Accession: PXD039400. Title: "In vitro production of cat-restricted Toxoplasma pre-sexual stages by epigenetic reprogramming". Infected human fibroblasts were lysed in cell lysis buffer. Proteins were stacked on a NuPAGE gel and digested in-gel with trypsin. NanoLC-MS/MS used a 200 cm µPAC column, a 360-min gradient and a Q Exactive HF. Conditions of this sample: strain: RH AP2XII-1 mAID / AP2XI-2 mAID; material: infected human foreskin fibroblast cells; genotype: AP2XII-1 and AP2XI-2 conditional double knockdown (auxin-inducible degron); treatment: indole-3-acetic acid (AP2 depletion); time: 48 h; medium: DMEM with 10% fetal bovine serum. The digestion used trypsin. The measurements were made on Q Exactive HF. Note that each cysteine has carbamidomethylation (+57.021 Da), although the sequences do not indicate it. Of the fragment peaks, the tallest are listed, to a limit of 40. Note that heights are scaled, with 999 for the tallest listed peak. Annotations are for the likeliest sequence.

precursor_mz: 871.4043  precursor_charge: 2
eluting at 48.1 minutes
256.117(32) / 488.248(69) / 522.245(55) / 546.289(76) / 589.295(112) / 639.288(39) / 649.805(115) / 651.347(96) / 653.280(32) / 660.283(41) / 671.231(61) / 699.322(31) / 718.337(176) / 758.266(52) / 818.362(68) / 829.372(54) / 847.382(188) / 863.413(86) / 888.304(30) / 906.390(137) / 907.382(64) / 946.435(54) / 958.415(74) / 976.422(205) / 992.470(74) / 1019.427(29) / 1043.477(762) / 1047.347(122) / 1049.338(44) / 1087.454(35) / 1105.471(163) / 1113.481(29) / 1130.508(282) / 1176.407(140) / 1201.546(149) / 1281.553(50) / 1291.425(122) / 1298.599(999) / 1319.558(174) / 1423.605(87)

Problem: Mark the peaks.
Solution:
488.248  y4
589.295  y5 +T
818.362  y7 +ND
1043.477  y9 +PQ
522.245  y9++
1130.508  y10 +S
1201.546  y11 +A
1298.599  y12 +P
649.805  y12++
1113.481  y10-NH3

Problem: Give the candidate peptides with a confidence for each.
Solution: GLGSEPASPQNDTPESR, probability 99%

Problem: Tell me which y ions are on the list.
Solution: y4, y5, y7, y9, y10, y11 and y12.

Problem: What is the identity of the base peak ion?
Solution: m/z 1298.599 is y12: the last 12 residues (PASPQNDTPESR), charge 1+.

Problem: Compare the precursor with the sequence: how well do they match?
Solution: With a calculated m/z of 871.4030, the error comes to +1.5 ppm.